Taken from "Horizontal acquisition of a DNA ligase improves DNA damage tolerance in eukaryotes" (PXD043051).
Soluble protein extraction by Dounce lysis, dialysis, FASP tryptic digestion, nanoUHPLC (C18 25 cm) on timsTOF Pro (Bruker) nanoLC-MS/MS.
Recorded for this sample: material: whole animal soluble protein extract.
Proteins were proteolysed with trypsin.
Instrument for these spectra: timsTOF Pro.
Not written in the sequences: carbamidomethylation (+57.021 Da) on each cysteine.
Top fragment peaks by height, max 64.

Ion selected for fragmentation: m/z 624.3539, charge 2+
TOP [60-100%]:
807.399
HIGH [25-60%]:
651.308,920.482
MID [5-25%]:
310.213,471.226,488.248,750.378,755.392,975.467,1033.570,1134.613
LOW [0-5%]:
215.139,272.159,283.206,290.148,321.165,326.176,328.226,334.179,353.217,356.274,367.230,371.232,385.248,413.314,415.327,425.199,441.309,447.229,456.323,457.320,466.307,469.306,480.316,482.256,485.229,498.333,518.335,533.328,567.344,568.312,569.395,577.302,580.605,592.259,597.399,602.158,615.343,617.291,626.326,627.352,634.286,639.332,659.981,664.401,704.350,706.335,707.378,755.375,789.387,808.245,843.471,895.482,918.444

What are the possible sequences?
ITLLGVYPTDR 99%

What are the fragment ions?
[(807.399, "y7"), (651.308, "y5"), (920.482, "y8"), (488.248, "y4"), (1033.570, "y9"), (310.213, "b3-H2O"), (750.378, "y6"), (1134.613, "y10"), (471.226, "y4-NH3"), (634.286, "y5-NH3"), (498.333, "b5"), (215.139, "b2"), (328.226, "b3"), (789.387, "y7-H2O"), (441.309, "b4"), (385.248, "internal TLLG"), (290.148, "y2"), (597.399, "b6"), (413.314, "a4"), (480.316, "b5-H2O"), (615.343, "precursor-H2O++")]

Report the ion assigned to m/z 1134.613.
That's y10 at m/z 1134.613, in other words the last 10 residues (TLLGVYPTDR), charge 1+.

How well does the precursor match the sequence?
With a calculated m/z of 624.3533, the error comes to +0.9 ppm.

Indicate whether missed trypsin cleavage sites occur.
No site was missed.

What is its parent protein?
Nuclear pore complex protein Nup98-Nup96 (EDS130_LOCUS30273, A0A815D775, Adineta ricciae), residues 945 to 955 (shared; other genes: 11).